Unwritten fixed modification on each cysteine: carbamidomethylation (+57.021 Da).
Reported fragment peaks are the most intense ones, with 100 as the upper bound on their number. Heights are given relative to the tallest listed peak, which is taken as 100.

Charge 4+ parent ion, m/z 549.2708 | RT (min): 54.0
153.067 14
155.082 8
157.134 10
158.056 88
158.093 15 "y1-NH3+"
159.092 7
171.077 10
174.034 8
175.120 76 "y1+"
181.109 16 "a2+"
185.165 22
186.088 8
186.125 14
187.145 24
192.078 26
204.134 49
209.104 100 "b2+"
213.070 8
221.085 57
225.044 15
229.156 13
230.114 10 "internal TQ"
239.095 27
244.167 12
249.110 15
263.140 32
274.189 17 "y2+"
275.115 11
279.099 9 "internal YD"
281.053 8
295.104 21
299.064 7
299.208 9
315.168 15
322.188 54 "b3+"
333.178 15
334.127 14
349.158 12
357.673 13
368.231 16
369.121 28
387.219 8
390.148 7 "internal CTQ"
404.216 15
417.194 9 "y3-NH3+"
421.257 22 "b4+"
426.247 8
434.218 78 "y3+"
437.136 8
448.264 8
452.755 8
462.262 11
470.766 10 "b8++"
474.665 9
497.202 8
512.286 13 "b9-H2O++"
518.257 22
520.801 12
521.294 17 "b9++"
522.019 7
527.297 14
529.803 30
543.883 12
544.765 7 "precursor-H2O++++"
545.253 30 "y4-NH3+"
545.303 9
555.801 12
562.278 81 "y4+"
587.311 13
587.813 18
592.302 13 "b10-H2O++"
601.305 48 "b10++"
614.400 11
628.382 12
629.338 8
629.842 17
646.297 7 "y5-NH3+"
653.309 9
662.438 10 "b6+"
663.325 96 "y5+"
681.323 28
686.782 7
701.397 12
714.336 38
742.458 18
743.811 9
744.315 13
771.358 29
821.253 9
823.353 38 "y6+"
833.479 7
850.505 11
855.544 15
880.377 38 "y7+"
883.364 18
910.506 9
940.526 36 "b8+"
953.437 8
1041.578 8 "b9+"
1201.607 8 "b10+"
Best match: AHIVKIYDTCIGCTQCVR [0.99]
Modifications: only the fixed ones
Mass error: +2.2 ppm
Bond coverage: 14 of 17
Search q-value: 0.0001
Taxon: Chlamydomonas reinhardtii
Neutral mass: 2193.054 Da
Residues the ladder does not order: A1-H2, K5-I6, Y7-D8

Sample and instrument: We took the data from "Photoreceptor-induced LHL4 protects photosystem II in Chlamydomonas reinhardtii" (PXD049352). Species of origin: Chlamydomonas reinhardtii. Digestion protease: trypsin. The mass spectrometer used for acquisition was Orbitrap Exploris 480.